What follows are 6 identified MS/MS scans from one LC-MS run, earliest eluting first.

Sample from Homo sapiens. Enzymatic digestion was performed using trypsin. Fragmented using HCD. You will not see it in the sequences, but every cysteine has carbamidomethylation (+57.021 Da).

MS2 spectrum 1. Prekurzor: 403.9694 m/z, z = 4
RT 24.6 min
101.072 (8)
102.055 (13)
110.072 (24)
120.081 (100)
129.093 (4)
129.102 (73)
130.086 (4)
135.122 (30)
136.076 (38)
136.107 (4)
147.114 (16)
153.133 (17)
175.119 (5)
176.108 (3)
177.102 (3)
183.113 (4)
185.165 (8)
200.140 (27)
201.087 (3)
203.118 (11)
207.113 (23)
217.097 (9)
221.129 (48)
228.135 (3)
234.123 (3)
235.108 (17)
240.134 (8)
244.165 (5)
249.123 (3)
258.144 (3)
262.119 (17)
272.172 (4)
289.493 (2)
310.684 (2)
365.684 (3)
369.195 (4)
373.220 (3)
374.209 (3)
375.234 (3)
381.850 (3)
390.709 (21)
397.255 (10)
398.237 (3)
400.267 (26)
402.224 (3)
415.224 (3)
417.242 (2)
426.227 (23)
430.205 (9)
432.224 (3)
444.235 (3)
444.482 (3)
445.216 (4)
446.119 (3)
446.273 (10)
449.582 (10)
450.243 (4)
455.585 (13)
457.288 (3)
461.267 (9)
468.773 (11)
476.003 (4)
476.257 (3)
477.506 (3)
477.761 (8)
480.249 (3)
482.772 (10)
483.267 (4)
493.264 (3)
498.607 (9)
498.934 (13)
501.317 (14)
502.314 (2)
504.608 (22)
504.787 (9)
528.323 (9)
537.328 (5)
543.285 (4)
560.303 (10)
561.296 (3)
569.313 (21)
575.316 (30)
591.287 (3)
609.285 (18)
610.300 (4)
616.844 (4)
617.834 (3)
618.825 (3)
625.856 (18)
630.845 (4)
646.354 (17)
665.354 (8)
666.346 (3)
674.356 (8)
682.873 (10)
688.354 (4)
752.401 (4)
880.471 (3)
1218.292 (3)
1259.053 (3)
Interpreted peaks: 101.072 [immonium Q], 102.055 [immonium E], 110.072 [immonium H], 120.081 [immonium F], 129.102 [y1-H2O], 130.086 [y1-NH3], 147.114 [y1], 221.129 [a2], 249.123 [b2], 310.684 [y5-H2O 2+], 400.267 [y3], 432.224 [y7-NH3 2+], 455.585 [y11 3+], 476.257 [b4], 501.317 [y4], 504.608 [y12 3+], 504.787 [y8 2+], 560.303 [y9-H2O 2+], 569.313 [y9 2+], 616.844 [y10-H2O 2+], 625.856 [y10 2+], 674.356 [y11-NH3 2+], 682.873 [y11 2+], 880.471 [y7]
Rank 1: TFNLEKQNHTPRK
Chance of being right: 99%
Share of listed intensity explained: 44% | Neutral mass: 1611.848 Da | Stretches of unproven order: Q7-H9, P11-R12

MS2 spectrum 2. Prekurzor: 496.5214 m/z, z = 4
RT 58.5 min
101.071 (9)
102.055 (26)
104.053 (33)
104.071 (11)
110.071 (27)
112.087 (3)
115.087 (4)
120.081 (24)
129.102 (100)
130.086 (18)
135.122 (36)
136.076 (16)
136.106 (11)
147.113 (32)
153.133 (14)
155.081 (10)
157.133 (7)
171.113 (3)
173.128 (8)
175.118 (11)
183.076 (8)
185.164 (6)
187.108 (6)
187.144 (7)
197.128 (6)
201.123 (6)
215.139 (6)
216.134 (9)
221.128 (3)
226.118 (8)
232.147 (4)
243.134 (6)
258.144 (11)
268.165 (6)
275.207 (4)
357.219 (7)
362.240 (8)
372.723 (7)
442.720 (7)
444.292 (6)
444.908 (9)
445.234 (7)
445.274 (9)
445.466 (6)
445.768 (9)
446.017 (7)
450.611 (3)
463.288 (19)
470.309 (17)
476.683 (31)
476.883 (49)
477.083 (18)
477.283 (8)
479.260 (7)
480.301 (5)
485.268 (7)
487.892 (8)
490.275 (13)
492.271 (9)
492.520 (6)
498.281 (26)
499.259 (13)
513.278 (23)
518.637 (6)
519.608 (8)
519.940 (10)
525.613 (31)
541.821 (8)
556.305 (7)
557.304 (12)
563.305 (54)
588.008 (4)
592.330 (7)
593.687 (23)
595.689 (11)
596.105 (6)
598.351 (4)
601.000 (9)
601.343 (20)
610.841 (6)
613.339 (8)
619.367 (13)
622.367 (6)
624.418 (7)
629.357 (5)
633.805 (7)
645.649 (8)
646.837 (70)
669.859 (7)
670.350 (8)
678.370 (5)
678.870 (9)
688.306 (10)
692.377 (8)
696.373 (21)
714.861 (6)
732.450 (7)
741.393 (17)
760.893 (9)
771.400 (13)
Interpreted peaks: 101.071 [immonium Q], 102.055 [immonium E], 112.087 [immonium R-NH3], 129.102 [y1-H2O], 130.086 [y1-NH3], 147.113 [y1], 155.081 [a2], 183.076 [b2], 232.147 [y4 2+], 268.165 [a3], 275.207 [y2], 362.240 [y3], 445.274 [y4-H2O], 463.288 [y4], 525.613 [y14 3+], 563.305 [y15 3+], 592.330 [y5], 601.000 [y16 3+], 646.837 [b12 2+], 696.373 [b13 2+], 760.893 [b14 2+]
Rank 1: (-17.03)-QAILAAQRRGEDVETSKK
Chance of being right: 99%
Share of listed intensity explained: 35% | Neutral mass: 1982.056 Da | Stretches of unproven order: Q1-A2, A5-D12

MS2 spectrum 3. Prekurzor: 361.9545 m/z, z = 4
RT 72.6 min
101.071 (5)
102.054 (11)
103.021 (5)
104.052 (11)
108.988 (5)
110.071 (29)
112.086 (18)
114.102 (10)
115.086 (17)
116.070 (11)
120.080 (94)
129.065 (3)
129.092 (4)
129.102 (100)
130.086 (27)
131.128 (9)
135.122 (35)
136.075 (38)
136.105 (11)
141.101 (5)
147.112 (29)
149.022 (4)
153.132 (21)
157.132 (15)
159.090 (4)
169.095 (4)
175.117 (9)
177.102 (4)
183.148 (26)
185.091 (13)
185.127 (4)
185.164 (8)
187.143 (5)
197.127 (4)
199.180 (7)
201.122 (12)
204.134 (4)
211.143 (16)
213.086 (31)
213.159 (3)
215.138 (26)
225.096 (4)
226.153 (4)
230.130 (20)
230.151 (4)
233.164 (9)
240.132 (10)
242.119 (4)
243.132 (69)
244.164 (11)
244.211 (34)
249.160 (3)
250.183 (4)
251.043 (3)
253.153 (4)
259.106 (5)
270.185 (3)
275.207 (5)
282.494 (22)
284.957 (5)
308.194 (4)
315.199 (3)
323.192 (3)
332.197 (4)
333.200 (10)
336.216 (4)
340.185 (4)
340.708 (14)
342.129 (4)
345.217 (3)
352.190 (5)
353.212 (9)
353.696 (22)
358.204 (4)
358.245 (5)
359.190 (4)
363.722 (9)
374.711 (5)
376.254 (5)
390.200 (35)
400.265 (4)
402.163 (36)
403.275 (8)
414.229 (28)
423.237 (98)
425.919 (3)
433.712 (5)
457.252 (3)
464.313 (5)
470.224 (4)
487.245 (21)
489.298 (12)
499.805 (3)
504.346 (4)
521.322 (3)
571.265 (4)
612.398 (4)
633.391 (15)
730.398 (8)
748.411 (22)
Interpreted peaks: 102.054 [immonium E], 120.080 [immonium F], 129.102 [y1-H2O], 130.086 [y1-NH3], 147.112 [y1], 215.138 [a2], 243.132 [b2], 244.164 [y4-NH3 2+], 275.207 [y2], 282.494 [y7 3+], 308.194 [y5-H2O 2+], 342.129 [PDE internal], 358.245 [y3-H2O], 359.190 [EKT internal], 374.711 [y6 2+], 376.254 [y3], 390.200 [b3], 414.229 [y7-H2O 2+], 423.237 [y7 2+], 470.224 [PDEK internal], 504.346 [y4], 571.265 [PDEKT internal], 633.391 [y5], 730.398 [y6-H2O], 748.411 [y6]
Rank 1: IEFPLPDEKTKK
Chance of being right: 99%
Share of listed intensity explained: 47% | Neutral mass: 1443.789 Da | Stretches of unproven order: I1-E2, P4-L5

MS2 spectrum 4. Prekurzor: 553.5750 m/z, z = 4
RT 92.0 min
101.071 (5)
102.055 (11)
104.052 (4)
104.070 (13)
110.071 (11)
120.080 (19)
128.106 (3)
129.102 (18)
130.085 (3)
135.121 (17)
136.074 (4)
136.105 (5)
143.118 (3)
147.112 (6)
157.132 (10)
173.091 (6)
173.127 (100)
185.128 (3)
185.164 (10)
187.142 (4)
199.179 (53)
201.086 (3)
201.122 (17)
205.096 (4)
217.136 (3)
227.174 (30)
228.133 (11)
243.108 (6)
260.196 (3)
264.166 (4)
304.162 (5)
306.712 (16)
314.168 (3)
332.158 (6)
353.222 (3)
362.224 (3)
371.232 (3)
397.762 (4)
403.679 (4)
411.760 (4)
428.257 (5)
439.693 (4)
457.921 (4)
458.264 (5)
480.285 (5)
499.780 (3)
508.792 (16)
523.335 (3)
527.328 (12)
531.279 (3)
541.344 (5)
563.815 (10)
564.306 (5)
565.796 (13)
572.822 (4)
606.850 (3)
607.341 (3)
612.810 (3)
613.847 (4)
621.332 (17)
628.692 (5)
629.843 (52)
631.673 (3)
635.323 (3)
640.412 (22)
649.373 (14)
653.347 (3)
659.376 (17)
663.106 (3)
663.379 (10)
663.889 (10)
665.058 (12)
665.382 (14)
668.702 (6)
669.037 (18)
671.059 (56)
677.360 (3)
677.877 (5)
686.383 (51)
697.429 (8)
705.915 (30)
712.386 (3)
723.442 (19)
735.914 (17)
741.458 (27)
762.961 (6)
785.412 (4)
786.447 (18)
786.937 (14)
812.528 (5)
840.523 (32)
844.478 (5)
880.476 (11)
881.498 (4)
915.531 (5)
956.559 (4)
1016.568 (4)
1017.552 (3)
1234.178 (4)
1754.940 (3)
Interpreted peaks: 101.071 [immonium Q], 102.055 [immonium E], 129.102 [y1-H2O], 130.085 [y1-NH3], 147.112 [y1], 157.132 [IA-CO internal], 173.127 [a2], 185.128 [IA internal], 201.122 [b2], 228.133 [IN internal], 243.108 [NQ internal], 264.166 [b5 2+], 362.224 [b7-H2O 2+], 371.232 [b7 2+], 411.760 [b8-H2O 2+], 428.257 [b4], 457.921 [y11 3+], 458.264 [y7 2+], 499.780 [y8-H2O 2+], 508.792 [y8 2+], 527.328 [b5], 563.815 [y9-H2O 2+], 564.306 [y9-NH3 2+], 572.822 [y9 2+], 621.332 [y10-NH3 2+], 629.843 [y10 2+], 640.412 [b6], 659.376 [y5], 671.059 [y17 3+], 677.877 [y11-NH3 2+], 686.383 [y11 2+], 723.442 [b7-H2O], 735.914 [y12 2+], 741.458 [b7], 786.447 [y13 2+], 812.528 [a8], 840.523 [b8], 915.531 [y7], 1016.568 [y8]
Rank 1: SIARVLTVINQTQKENLRK
Chance of being right: 99%
Share of listed intensity explained: 56% | Neutral mass: 2210.271 Da | Stretches of unproven order: S1-I2, A3-R4, Q13-K14, E15-R18

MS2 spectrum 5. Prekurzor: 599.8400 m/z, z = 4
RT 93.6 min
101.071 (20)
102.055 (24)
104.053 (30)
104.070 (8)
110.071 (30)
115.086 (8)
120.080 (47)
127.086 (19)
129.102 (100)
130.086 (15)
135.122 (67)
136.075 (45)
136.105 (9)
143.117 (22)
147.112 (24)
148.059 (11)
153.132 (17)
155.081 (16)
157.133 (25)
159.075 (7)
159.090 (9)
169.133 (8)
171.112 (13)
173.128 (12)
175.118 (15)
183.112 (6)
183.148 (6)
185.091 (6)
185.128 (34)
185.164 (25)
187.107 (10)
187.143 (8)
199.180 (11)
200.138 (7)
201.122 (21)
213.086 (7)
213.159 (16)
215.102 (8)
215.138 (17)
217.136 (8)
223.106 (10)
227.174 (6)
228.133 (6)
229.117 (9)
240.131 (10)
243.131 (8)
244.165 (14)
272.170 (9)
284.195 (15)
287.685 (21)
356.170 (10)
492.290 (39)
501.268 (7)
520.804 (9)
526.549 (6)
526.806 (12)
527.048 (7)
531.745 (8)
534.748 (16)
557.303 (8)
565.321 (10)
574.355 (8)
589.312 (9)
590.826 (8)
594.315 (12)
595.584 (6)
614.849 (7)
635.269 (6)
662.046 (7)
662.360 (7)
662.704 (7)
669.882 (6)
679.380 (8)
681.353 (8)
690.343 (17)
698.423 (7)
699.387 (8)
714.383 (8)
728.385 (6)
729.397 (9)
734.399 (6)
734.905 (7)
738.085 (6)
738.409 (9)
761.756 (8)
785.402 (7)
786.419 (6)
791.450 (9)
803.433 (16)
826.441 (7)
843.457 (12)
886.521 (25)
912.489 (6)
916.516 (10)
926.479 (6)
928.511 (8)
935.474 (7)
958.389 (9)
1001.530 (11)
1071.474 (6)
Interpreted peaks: 101.071 [immonium Q], 102.055 [immonium E], 129.102 [y1-H2O], 130.086 [y1-NH3], 147.112 [y1], 157.133 [a2], 185.128 [b2], 284.195 [b3], 287.685 [y5 2+], 501.268 [y10 2+], 520.804 [b10 2+], 565.321 [y11 2+], 574.355 [y5], 595.584 [prec-NH3 4+], 614.849 [y12 2+], 662.046 [y19 3+], 669.882 [y13-H2O 2+], 679.380 [b20 3+], 698.423 [b13 2+], 729.397 [y14 2+], 738.085 [y21 3+], 761.756 [y22 3+], 826.441 [y8-NH3], 843.457 [y8], 928.511 [y18 2+], 1001.530 [y10]
Rank 1: LAVEKGIDLTQVKGTGPDGRITK
Chance of being right: 99%
Share of listed intensity explained: 30% | Neutral mass: 2395.331 Da | Stretches of unproven order: G6-L9, G14-T15, G16-D18, G19-R20, I21-T22

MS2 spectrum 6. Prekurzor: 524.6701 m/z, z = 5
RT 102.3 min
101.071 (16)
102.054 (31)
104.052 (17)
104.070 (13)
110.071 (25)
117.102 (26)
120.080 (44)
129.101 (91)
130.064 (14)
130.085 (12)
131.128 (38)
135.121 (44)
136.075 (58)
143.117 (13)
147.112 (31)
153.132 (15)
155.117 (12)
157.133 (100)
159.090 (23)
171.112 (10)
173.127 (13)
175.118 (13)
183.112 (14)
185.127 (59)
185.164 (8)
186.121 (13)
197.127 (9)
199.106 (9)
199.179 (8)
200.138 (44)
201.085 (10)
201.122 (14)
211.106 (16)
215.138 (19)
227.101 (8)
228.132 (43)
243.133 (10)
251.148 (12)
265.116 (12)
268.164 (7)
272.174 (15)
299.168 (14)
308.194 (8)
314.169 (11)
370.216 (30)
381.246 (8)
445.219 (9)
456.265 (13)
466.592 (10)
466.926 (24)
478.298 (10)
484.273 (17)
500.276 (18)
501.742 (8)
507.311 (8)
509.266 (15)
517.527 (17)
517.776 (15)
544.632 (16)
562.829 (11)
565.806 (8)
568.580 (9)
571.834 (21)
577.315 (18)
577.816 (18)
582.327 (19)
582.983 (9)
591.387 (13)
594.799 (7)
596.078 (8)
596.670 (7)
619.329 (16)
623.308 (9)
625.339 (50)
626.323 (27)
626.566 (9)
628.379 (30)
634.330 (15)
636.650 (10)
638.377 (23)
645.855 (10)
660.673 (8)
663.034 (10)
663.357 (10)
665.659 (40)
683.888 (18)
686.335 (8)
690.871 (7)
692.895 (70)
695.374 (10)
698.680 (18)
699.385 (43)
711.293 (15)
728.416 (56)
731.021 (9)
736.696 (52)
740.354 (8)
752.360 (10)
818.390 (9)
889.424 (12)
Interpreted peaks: 101.071 [immonium Q], 102.054 [immonium E], 120.080 [immonium F], 129.101 [y1-H2O], 130.085 [y1-NH3], 147.112 [y1], 200.138 [a2], 211.106 [b2-NH3], 228.132 [b2], 299.168 [b3], 445.219 [y7 2+], 509.266 [y8 2+], 565.806 [y9 2+], 636.650 [y15 3+], 665.659 [y16 3+], 686.335 [y11-NH3 2+], 695.374 [b7-NH3], 698.680 [y17 3+], 736.696 [y18 3+], 818.390 [y6], 889.424 [y7]
Rank 1: VQAINVSSRFEEEIKAEQEERK
Chance of being right: 99%
Share of listed intensity explained: 27% | Neutral mass: 2618.314 Da | Stretches of unproven order: V1-Q2, S8-E13, E17-R21